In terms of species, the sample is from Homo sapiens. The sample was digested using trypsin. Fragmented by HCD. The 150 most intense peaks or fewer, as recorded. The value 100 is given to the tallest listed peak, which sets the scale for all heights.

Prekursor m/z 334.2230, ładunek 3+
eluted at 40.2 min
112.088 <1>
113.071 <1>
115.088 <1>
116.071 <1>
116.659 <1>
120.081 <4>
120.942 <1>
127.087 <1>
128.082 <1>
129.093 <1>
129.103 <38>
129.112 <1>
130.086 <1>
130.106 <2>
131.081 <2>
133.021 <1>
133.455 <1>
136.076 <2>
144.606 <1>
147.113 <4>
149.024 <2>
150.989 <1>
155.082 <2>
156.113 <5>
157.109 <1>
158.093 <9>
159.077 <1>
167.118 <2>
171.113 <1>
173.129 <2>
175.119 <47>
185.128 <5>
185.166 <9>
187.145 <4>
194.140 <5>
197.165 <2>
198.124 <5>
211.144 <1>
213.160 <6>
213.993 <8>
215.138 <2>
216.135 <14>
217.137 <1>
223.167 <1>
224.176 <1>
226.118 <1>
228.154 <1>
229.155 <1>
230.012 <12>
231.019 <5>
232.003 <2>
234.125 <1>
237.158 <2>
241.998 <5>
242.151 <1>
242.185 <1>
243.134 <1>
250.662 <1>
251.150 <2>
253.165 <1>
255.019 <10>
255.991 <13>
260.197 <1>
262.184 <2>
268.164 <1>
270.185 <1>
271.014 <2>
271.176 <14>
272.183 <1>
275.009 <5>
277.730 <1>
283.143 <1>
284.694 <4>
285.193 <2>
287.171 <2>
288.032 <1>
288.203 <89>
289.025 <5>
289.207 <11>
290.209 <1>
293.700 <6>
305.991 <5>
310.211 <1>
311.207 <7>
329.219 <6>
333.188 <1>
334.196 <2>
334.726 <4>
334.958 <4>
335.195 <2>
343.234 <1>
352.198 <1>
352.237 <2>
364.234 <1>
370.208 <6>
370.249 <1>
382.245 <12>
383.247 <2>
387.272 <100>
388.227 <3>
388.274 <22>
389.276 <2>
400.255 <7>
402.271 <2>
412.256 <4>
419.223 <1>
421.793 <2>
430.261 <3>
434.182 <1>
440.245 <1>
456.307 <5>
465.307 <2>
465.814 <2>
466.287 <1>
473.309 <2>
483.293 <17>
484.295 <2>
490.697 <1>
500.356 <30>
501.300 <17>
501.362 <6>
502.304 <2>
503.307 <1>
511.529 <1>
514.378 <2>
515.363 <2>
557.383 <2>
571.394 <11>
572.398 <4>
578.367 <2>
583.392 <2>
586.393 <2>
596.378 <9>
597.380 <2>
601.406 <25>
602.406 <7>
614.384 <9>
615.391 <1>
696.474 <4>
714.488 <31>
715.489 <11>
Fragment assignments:
  175.119 y1
  288.203 y2
  144.606 y2^2+
  387.272 y3
  194.140 y3^2+
  500.356 y4
  601.406 y5
  714.488 y6
  421.793 y7^2+
  465.307 y8^2+
  159.077 b2
  287.171 b3
  400.255 b4
  501.300 b5
  614.384 b6
  157.109 y1-18
  158.093 y1-17
  271.176 y2-17
  370.249 y3-17
  583.392 y5-18
  696.474 y6-18
  456.307 y8-18^2+
  382.245 b4-18
  483.293 b5-18
  242.151 b5-18^2+
  596.378 b6-18
  131.081 a2
  473.309 a5
  586.393 a6
  185.166 internal-LV-28
  187.145 internal-LT-28
  198.124 internal-SK-18
  213.160 internal-LV
  215.138 internal-LT
  216.135 internal-SK
  242.185 internal-KL
  311.207 internal-SKL-18
  329.219 internal-SKL
  343.234 internal-KLT
  112.088 Imm-R-17
  129.112 Imm-R
  217.137 internal-SK 13C
  289.207 y2 13C
  290.209 y2 13C2
  383.247 b4-18 13C
  388.274 y3 13C
  389.276 y3 13C2
  484.295 b5-18 13C
  501.362 y4 13C
  502.304 b5 13C
  503.307 b5 13C2
  597.380 b6-18 13C
  602.406 y5 13C
  615.391 b6 13C
  715.489 y6 13C
Call: ASKLTLVLR
Conf.: confident, 99%
Other contenders: none in contention
Monoisotopic mass: 999.6441 Da; Explained intensity: 69%; Bonds covered: 8 of 8; Source protein: Kinesin-like protein KIF2B (KIF2B, Q8N4N8); Protein's organism: Homo sapiens